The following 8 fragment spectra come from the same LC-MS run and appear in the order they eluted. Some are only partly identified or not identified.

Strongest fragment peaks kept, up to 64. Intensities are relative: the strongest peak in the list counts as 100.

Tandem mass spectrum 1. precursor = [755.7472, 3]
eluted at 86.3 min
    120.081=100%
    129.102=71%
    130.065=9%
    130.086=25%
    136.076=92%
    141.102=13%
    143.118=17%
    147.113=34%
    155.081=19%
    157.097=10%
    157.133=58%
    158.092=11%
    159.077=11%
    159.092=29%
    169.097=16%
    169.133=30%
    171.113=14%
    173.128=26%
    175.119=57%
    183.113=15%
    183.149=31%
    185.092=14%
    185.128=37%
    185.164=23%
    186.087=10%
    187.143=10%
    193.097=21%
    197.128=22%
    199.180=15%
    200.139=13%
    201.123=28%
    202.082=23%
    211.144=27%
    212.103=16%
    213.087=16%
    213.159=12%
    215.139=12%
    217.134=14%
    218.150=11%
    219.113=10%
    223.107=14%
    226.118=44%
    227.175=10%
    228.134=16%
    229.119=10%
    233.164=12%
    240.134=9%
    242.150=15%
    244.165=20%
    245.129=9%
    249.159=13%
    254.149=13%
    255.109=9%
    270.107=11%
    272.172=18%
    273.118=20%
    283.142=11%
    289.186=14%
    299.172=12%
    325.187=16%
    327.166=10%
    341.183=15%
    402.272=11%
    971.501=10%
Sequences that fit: {"ALNSAIFPQTQGGPLMHVIAAK via the M+1 peak": 0.70, "anything else": 0.30}
Explained peaks:
    120.081=100% F immonium
    129.102=71% y1-H2O
    130.065=9% none
    130.086=25% y1-NH3
    136.076=92% none
    141.102=13% none
    143.118=17% none
    147.113=34% y1
    155.081=19% none
    157.097=10% none
    157.133=58% a2
    158.092=11% none
    159.077=11% none
    159.092=29% none
    169.097=16% none
    169.133=30% none
    171.113=14% none
    173.128=26% none
    175.119=57% none
    183.113=15% none
    183.149=31% none
    185.092=14% none
    185.128=37% b2
    185.164=23% none
    186.087=10% none
    187.143=10% none
    193.097=21% none
    197.128=22% none
    199.180=15% none
    200.139=13% y2-H2O
    201.123=28% y2-NH3
    202.082=23% none
    211.144=27% none
    212.103=16% int(GGP)
    213.087=16% none
    213.159=12% none
    215.139=12% none
    217.134=14% none
    218.150=11% y2
    219.113=10% none
    223.107=14% none
    226.118=44% none
    227.175=10% none
    228.134=16% none
    229.119=10% none
    233.164=12% none
    240.134=9% none
    242.150=15% none
    244.165=20% none
    245.129=9% none
    249.159=13% none
    254.149=13% none
    255.109=9% int(NSA-H2O)
    270.107=11% none
    272.172=18% none
    273.118=20% int(NSA)
    283.142=11% none
    289.186=14% y3
    299.172=12% b3
    325.187=16% int(GGPL)
    327.166=10% int(PQT)
    341.183=15% none
    402.272=11% y4
    971.501=10% none

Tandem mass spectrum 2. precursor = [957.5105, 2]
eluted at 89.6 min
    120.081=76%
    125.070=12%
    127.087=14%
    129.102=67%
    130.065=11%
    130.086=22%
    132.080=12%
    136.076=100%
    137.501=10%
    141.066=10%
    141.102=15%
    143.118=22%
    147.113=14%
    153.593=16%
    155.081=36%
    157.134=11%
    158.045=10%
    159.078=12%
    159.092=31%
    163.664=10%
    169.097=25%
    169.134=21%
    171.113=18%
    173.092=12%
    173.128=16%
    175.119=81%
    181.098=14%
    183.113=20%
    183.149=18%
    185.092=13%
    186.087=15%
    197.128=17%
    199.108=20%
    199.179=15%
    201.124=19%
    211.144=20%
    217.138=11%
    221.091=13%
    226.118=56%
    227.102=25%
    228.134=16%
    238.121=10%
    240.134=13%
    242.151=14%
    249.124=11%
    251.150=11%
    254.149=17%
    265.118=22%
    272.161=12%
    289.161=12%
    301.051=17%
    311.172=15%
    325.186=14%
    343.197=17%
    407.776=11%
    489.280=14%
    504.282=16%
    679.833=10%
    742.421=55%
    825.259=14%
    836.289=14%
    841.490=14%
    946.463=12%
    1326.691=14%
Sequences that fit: {"ATAVLMGWNQVPGVTVNR via the M+1 peak": 0.90}
From protein: Thiolase (BN381_90096, R4Z5M9)
Explained peaks:
    120.081=76% none
    125.070=12% none
    127.087=14% none
    129.102=67% none
    130.065=11% none
    130.086=22% none
    132.080=12% none
    136.076=100% none
    137.501=10% none
    141.066=10% none
    141.102=15% none
    143.118=22% none
    147.113=14% none
    153.593=16% none
    155.081=36% b2-H2O
    157.134=11% none
    158.045=10% none
    159.078=12% none
    159.092=31% W immonium
    163.664=10% none
    169.097=25% none
    169.134=21% none
    171.113=18% none
    173.092=12% b2
    173.128=16% none
    175.119=81% y1
    181.098=14% none
    183.113=20% none
    183.149=18% none
    185.092=13% none
    186.087=15% none
    197.128=17% none
    199.108=20% none
    199.179=15% none
    201.124=19% none
    211.144=20% none
    217.138=11% none
    221.091=13% none
    226.118=56% b3-H2O
    227.102=25% none
    228.134=16% none
    238.121=10% none
    240.134=13% none
    242.151=14% none
    249.124=11% none
    251.150=11% none
    254.149=17% int(VPG)
    265.118=22% none
    272.161=12% int(TAV)
    289.161=12% y2
    301.051=17% none
    311.172=15% none
    325.186=14% b4-H2O
    343.197=17% b4
    407.776=11% none
    489.280=14% y4
    504.282=16% none
    679.833=10% none
    742.421=55% y7
    825.259=14% none
    836.289=14% none
    841.490=14% y8
    946.463=12% none
    1326.691=14% y12

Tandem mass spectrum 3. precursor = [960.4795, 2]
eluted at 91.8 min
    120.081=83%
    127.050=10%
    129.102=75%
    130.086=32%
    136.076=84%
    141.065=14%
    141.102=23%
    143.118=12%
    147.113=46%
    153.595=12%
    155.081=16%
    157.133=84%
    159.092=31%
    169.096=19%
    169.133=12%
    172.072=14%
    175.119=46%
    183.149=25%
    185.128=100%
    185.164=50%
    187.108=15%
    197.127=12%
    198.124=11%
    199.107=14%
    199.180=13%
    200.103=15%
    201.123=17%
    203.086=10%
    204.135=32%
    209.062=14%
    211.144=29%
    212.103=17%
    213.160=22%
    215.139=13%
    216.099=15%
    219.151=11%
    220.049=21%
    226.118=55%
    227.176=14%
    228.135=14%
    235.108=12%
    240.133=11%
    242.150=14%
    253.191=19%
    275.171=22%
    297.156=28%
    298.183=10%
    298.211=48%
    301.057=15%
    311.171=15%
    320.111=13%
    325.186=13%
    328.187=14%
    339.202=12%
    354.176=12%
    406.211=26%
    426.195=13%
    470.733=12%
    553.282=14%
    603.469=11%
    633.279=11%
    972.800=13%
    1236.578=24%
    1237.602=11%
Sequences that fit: {"AILVDGNPQAGMQAFMAGK via the M+1 peak": 0.90}
From protein: SCP2 domain-containing protein (BN381_10089, R4YVQ5)
Explained peaks:
    120.081=83% F immonium
    127.050=10% none
    129.102=75% y1-H2O
    130.086=32% y1-NH3
    136.076=84% none
    141.065=14% none
    141.102=23% none
    143.118=12% none
    147.113=46% y1
    153.595=12% none
    155.081=16% none
    157.133=84% a2
    159.092=31% none
    169.096=19% none
    169.133=12% none
    172.072=14% none
    175.119=46% none
    183.149=25% none
    185.128=100% b2
    185.164=50% none
    187.108=15% y2-NH3
    197.127=12% none
    198.124=11% none
    199.107=14% none
    199.180=13% none
    200.103=15% none
    201.123=17% none
    203.086=10% none
    204.135=32% y2
    209.062=14% none
    211.144=29% none
    212.103=17% none
    213.160=22% none
    215.139=13% none
    216.099=15% none
    219.151=11% none
    220.049=21% none
    226.118=55% none
    227.176=14% none
    228.135=14% none
    235.108=12% none
    240.133=11% none
    242.150=14% none
    253.191=19% none
    275.171=22% y3
    297.156=28% int(PQA)
    298.183=10% none
    298.211=48% b3
    301.057=15% none
    311.171=15% none
    320.111=13% none
    325.186=13% none
    328.187=14% int(LVD)
    339.202=12% none
    354.176=12% int(PQAG)
    406.211=26% y4
    426.195=13% none
    470.733=12% none
    553.282=14% y5
    603.469=11% none
    633.279=11% none
    972.800=13% none
    1236.578=24% y12
    1237.602=11% none

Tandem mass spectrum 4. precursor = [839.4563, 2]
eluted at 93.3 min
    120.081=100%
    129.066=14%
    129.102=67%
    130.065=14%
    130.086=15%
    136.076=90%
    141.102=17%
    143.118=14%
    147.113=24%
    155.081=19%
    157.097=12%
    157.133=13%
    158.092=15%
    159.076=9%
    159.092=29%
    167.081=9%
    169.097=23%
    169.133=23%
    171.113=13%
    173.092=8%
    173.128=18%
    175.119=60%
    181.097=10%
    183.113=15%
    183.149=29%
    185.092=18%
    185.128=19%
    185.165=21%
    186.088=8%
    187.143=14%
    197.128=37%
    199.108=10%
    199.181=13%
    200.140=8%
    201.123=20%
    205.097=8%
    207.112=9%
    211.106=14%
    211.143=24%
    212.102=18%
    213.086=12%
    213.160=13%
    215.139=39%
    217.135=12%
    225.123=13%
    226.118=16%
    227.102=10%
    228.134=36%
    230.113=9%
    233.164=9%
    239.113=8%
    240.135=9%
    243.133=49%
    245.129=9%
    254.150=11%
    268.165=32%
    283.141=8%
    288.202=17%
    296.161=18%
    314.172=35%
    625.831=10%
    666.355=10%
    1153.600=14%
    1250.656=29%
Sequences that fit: {"ELALPPSGFVSGIYAR via the M+1 peak": 0.80, "anything else": 0.20}
Explained peaks:
    120.081=100% F immonium
    129.066=14% none
    129.102=67% none
    130.065=14% none
    130.086=15% none
    136.076=90% Y immonium
    141.102=17% none
    143.118=14% none
    147.113=24% none
    155.081=19% none
    157.097=12% none
    157.133=13% none
    158.092=15% y1-NH3
    159.076=9% none
    159.092=29% none
    167.081=9% none
    169.097=23% none
    169.133=23% none
    171.113=13% none
    173.092=8% none
    173.128=18% none
    175.119=60% y1
    181.097=10% none
    183.113=15% none
    183.149=29% none
    185.092=18% none
    185.128=19% none
    185.165=21% none
    186.088=8% none
    187.143=14% none
    197.128=37% none
    199.108=10% none
    199.181=13% none
    200.140=8% none
    201.123=20% none
    205.097=8% none
    207.112=9% none
    211.106=14% none
    211.143=24% none
    212.102=18% none
    213.086=12% none
    213.160=13% none
    215.139=39% a2
    217.135=12% none
    225.123=13% b2-H2O
    226.118=16% none
    227.102=10% none
    228.134=36% none
    230.113=9% none
    233.164=9% none
    239.113=8% none
    240.135=9% none
    243.133=49% b2
    245.129=9% none
    254.150=11% none
    268.165=32% none
    283.141=8% none
    288.202=17% none
    296.161=18% b3-H2O
    314.172=35% b3
    625.831=10% y12(2+)
    666.355=10% y6
    1153.600=14% y11
    1250.656=29% y12

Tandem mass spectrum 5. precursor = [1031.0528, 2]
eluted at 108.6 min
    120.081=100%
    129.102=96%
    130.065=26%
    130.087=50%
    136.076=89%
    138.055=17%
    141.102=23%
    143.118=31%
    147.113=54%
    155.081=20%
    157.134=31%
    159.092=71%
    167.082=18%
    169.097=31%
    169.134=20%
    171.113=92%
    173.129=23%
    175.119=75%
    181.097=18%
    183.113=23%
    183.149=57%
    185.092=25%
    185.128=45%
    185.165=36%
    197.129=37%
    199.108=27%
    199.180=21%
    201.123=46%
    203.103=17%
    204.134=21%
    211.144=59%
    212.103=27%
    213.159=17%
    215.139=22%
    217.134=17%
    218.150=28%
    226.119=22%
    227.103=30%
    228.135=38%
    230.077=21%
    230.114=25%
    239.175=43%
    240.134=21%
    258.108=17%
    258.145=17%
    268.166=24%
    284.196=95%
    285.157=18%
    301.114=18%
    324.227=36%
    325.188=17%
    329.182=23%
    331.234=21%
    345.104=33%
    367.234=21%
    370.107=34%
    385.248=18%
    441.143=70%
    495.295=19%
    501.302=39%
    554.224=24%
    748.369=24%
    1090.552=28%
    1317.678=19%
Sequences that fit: {"VALVTGAMGGIGTAIC[+57.0215]QELAK via the M+1 peak": 0.60, "VALVTGAMGGLGTAIC[+57.0215]QELAK via the M+1 peak": 0.30}
Mass alone cannot separate the I and L versions.
Explained peaks (first sequence):
    120.081=100% none
    129.102=96% y1-H2O
    130.065=26% none
    130.087=50% y1-NH3
    136.076=89% none
    138.055=17% none
    141.102=23% none
    143.118=31% a2
    147.113=54% y1
    155.081=20% none
    157.134=31% none
    159.092=71% none
    167.082=18% none
    169.097=31% none
    169.134=20% none
    171.113=92% b2
    173.129=23% none
    175.119=75% none
    181.097=18% none
    183.113=23% none
    183.149=57% none
    185.092=25% none
    185.128=45% none
    185.165=36% none
    197.129=37% none
    199.108=27% none
    199.180=21% none
    201.123=46% y2-NH3
    203.103=17% none
    204.134=21% none
    211.144=59% none
    212.103=27% int(TGA-H2O)
    213.159=17% none
    215.139=22% none
    217.134=17% none
    218.150=28% y2
    226.119=22% none
    227.103=30% none
    228.135=38% int(GGI)
    230.077=21% none
    230.114=25% int(TGA)
    239.175=43% none
    240.134=21% int(VTG-H2O)
    258.108=17% none
    258.145=17% int(VTG)
    268.166=24% none
    284.196=95% b3
    285.157=18% int(GGIG)
    301.114=18% none
    324.227=36% none
    325.188=17% none
    329.182=23% int(VTGA)
    331.234=21% y3
    345.104=33% none
    367.234=21% none
    370.107=34% none
    385.248=18% none
    441.143=70% none
    495.295=19% none
    501.302=39% none
    554.224=24% none
    748.369=24% y6
    1090.552=28% y10
    1317.678=19% y13

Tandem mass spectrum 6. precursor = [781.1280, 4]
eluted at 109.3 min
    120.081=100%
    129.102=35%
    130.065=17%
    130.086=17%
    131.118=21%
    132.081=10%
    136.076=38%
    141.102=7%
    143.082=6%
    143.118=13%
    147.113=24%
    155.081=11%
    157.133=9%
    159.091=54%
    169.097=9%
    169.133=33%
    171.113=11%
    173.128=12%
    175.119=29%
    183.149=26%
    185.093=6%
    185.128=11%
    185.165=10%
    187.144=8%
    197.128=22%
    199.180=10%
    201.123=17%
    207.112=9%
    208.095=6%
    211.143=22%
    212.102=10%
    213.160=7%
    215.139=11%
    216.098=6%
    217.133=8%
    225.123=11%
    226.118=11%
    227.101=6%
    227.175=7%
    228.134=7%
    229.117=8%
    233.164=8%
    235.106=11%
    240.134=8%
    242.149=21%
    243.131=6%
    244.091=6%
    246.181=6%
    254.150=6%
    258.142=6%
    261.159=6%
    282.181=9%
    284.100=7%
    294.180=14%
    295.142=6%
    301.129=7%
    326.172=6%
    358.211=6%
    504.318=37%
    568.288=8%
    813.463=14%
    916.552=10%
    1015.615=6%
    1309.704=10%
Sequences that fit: {"LQC[+57.0215]DQHEFMQSFFLPVWNPYHAVVK via the M+1 peak": 0.85, "anything else": 0.15}
Explained peaks:
    120.081=100% F immonium
    129.102=35% y1-H2O
    130.065=17% none
    130.086=17% y1-NH3
    131.118=21% none
    132.081=10% none
    136.076=38% Y immonium
    141.102=7% none
    143.082=6% none
    143.118=13% none
    147.113=24% y1
    155.081=11% none
    157.133=9% none
    159.091=54% W immonium
    169.097=9% none
    169.133=33% none
    171.113=11% none
    173.128=12% y3(2+)
    175.119=29% none
    183.149=26% none
    185.093=6% none
    185.128=11% none
    185.165=10% none
    187.144=8% none
    197.128=22% none
    199.180=10% none
    201.123=17% none
    207.112=9% none
    208.095=6% none
    211.143=22% none
    212.102=10% none
    213.160=7% none
    215.139=11% none
    216.098=6% none
    217.133=8% none
    225.123=11% b2-NH3
    226.118=11% none
    227.101=6% none
    227.175=7% none
    228.134=7% none
    229.117=8% none
    233.164=8% none
    235.106=11% none
    240.134=8% none
    242.149=21% b2
    243.131=6% none
    244.091=6% none
    246.181=6% y2
    254.150=6% none
    258.142=6% none
    261.159=6% none
    282.181=9% none
    284.100=7% none
    294.180=14% none
    295.142=6% none
    301.129=7% none
    326.172=6% none
    358.211=6% int(FLP)
    504.318=37% none
    568.288=8% int(PYHAV)
    813.463=14% y7
    916.552=10% none
    1015.615=6% none
    1309.704=10% y11

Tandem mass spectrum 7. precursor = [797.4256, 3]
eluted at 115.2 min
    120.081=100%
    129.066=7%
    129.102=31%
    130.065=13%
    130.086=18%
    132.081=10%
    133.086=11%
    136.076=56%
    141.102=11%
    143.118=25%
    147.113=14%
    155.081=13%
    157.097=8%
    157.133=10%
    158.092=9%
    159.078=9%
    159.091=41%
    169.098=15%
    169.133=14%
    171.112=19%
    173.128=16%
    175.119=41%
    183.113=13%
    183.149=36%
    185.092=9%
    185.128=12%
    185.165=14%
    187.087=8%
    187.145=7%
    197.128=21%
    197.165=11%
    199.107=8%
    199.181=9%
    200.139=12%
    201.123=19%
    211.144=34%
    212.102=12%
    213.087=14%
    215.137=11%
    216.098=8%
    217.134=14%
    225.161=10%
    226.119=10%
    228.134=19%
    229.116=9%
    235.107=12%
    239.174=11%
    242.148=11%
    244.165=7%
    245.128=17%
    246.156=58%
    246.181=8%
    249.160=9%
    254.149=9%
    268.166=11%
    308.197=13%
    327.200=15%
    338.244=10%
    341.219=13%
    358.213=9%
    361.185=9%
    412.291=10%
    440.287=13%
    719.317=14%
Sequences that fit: {"GIVGILPPLPPGC[+57.0215]LSTVWGDDAR": 0.55, "anything else": 0.45}
Explained peaks:
    120.081=100% none
    129.066=7% none
    129.102=31% none
    130.065=13% none
    130.086=18% none
    132.081=10% none
    133.086=11% none
    136.076=56% none
    141.102=11% none
    143.118=25% a2
    147.113=14% none
    155.081=13% none
    157.097=8% none
    157.133=10% none
    158.092=9% y1-NH3
    159.078=9% none
    159.091=41% W immonium
    169.098=15% none
    169.133=14% none
    171.112=19% b2
    173.128=16% none
    175.119=41% y1
    183.113=13% none
    183.149=36% none
    185.092=9% none
    185.128=12% none
    185.165=14% none
    187.087=8% none
    187.145=7% none
    197.128=21% none
    197.165=11% none
    199.107=8% none
    199.181=9% none
    200.139=12% none
    201.123=19% none
    211.144=34% none
    212.102=12% none
    213.087=14% none
    215.137=11% none
    216.098=8% none
    217.134=14% none
    225.161=10% none
    226.119=10% none
    228.134=19% none
    229.116=9% none
    235.107=12% none
    239.174=11% none
    242.148=11% none
    244.165=7% none
    245.128=17% none
    246.156=58% y2
    246.181=8% none
    249.160=9% none
    254.149=9% none
    268.166=11% none
    308.197=13% int(LPP)
    327.200=15% b4
    338.244=10% none
    341.219=13% none
    358.213=9% none
    361.185=9% y3
    412.291=10% a5
    440.287=13% b5
    719.317=14% y6

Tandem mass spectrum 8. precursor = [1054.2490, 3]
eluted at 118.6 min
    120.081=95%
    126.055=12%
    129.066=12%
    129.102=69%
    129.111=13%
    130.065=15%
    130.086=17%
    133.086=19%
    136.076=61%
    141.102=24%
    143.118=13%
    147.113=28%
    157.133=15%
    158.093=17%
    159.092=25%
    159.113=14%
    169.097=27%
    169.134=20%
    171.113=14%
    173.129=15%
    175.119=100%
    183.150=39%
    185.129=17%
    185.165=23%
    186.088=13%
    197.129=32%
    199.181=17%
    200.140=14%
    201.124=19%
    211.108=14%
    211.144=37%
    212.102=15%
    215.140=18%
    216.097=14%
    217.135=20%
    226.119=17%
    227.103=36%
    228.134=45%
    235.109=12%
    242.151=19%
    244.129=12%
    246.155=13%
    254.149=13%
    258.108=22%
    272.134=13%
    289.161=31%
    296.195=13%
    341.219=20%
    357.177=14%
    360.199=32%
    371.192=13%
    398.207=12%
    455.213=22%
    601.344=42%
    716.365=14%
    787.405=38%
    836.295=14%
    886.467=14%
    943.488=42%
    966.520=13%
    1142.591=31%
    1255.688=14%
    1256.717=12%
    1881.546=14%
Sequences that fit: {"VQLNIQEIKQPELDAALIAQGVADQLANR via the M+2 peak": 0.85, "anything else": 0.15}
From protein: Small ribosomal subunit protein uS3 (rpsC, R4Z288)
Explained peaks:
    120.081=95% none
    126.055=12% none
    129.066=12% none
    129.102=69% none
    129.111=13% none
    130.065=15% none
    130.086=17% none
    133.086=19% none
    136.076=61% none
    141.102=24% none
    143.118=13% none
    147.113=28% none
    157.133=15% none
    158.093=17% y1-NH3
    159.092=25% none
    159.113=14% none
    169.097=27% none
    169.134=20% none
    171.113=14% none
    173.129=15% none
    175.119=100% y1
    183.150=39% none
    185.129=17% none
    185.165=23% none
    186.088=13% none
    197.129=32% none
    199.181=17% none
    200.140=14% a2
    201.124=19% none
    211.108=14% b2-NH3
    211.144=37% none
    212.102=15% none
    215.140=18% none
    216.097=14% none
    217.135=20% none
    226.119=17% none
    227.103=36% none
    228.134=45% b2
    235.109=12% none
    242.151=19% none
    244.129=12% none
    246.155=13% none
    254.149=13% none
    258.108=22% int(DAA)
    272.134=13% y2-NH3
    289.161=31% y2
    296.195=13% none
    341.219=20% b3
    357.177=14% int(DQL)
    360.199=32% y3
    371.192=13% int(IQE)
    398.207=12% none
    455.213=22% int(PELD)
    601.344=42% y5
    716.365=14% y6
    787.405=38% y7
    836.295=14% none
    886.467=14% y8
    943.488=42% y9
    966.520=13% none
    1142.591=31% y11
    1255.688=14% y12
    1256.717=12% none
    1881.546=14% none

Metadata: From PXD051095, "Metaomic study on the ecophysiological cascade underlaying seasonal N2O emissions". Long-term metaproteomics, resolved with metagenomes, was combined with ex situ kinetic tests to study the ecophysiology of a nitrous oxide (N2O)-emitting wastewater treatment plant community across seasons. The aim was to find the environmental and operational triggers of nitrification imbalance that lead to N2O emissions. Runs are activated sludge biomass samples collected over time. Recorded for this sample: organism: wastewater treatment plant microbial community; extract: total protein, tryptic peptides. The protease used was trypsin. Acquisition: HCD on Q Exactive Plus.